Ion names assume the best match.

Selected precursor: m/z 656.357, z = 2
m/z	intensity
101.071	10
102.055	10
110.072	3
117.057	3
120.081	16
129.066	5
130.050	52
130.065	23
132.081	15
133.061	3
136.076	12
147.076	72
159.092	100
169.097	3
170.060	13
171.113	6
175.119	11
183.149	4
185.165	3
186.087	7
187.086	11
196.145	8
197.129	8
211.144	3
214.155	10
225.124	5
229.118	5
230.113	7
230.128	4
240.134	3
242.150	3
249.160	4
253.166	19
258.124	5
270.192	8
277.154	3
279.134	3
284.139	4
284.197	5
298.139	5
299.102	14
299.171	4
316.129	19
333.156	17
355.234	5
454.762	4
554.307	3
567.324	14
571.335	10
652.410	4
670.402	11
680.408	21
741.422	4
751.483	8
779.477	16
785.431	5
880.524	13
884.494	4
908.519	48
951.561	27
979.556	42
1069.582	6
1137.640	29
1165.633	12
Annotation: 147.076 = y1 +Q | 333.156 = y2 +W | 270.192 = b2 +IR | 567.324 = b5 +PAE | 680.408 = b6 +I | 779.477 = b7 +V | 908.519 = b8 +E | 454.762 = b8^2 | 979.556 = b9 +A | 1165.633 = b10 +W | 129.066 = y1-H2O | 130.050 = y1-NH3 | 316.129 = y2-NH3 | 253.166 = b2-NH3 | 652.410 = a6 | 751.483 = a7 | 880.524 = a8 | 951.561 = a9 | 1137.640 = a10 | 169.097 = PA internal | 229.118 = VE internal | 230.128 = AW-CO internal | 258.124 = AW internal | 298.139 = PAE internal | 101.071 = immonium Q | 102.055 = immonium E | 159.092 = immonium W
Assignment: IRPAEIVEAWQ 99%
Calculated mass: 1310.6983 Da
Matched intensity: 69%
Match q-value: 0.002
From protein: Cyclic nucleotide-binding domain (cNMP-BD) protein (Synpcc7942_1957, Q54777)
Position in protein: 20-30
Termini: one end was not made by the enzyme
Order taken from the database: I1-R2, P3-E5

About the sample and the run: Sample from Synechococcus elongatus PCC 7942 = FACHB-805. The sample: strain: PCC 7942; material: isolated thylakoid membranes; genotype: wild type; medium: BG11; treatment: growth light (40 µmol photons m-2 s-1); time: 14 days. enzyme=trypsin. Spectra from Q Exactive.